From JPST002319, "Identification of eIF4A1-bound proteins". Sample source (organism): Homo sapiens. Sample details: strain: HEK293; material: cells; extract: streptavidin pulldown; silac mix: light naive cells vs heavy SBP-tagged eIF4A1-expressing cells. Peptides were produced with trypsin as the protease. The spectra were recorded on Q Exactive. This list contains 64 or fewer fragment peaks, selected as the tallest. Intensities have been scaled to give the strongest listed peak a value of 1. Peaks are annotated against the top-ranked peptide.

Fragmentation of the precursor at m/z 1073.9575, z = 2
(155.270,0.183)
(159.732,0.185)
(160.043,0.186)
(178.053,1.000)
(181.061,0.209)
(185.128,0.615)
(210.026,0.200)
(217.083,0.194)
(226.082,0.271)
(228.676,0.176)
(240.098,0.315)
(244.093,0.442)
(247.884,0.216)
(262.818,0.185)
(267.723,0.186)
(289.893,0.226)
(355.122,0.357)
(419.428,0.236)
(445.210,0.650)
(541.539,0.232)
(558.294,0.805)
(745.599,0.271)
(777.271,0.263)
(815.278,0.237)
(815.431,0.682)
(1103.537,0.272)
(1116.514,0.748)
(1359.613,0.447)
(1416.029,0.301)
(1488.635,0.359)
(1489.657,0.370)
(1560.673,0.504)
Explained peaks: 185.13 is y(1)+ | 217.08 is b(2)+ | 445.21 is y(3)+ | 558.29 is y(4)+ | 815.43 is y(7)+ | 1116.51 is y(10)+ | 1359.61 is y(12)+ | 1488.64 is y(13)+
Shortlist: {"SEQDQAENEGEDSAVLMER[+10.0083]": "probable, 90%"}
Modifications: a heavy SILAC label on R19
Theoretical neutral mass: 2145.8996 Da
Error: +0.4 ppm
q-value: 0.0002